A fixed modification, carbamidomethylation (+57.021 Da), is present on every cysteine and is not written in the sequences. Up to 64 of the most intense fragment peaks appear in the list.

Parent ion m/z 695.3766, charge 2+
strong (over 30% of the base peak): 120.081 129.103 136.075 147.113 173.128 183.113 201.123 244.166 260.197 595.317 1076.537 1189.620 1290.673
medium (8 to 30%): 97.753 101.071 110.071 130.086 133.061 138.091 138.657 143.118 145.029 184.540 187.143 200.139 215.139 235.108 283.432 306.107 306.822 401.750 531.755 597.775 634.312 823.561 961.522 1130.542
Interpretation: VTLDDKETLDLK
How sure: near certain
Mods: none | Molecular formula: C60H104N14O23 | Calculated mass: 1388.7399 Da | Mass error: -0.9 ppm | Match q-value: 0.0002 | Organism: Flavobacterium johnsoniae | Order not shown by the fragments: D5-D10
Marked peaks:
- 147.113: y1
- 260.197: y2
- 961.522: y8
- 1076.537: y9
- 1189.620: y10
- 595.317: y10(2+)
- 1290.673: y11
- 201.123: b2
- 1130.542: b10
- 129.103: y1-H2O
- 130.086: y1-NH3
- 183.113: b2-H2O
- 173.128: a2
- 187.143: int(TL-CO)
- 215.139: int(TL)

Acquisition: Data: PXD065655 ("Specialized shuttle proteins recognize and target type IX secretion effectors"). The sample under study is from Flavobacterium johnsoniae. Sample details: strain: CJ1827 (streptomycin-resistant derivative of ATCC 17061); material: cell lysate; medium: Casitone Yeast Extract (CYE); extract: anti-GFP co-immunoprecipitation after DSSO cross-linking. Digestion of the proteins employed trypsin. Measurements were performed with Q Exactive Plus as the instrument. Charge deconvolution was applied to those fragments whose charge was readable.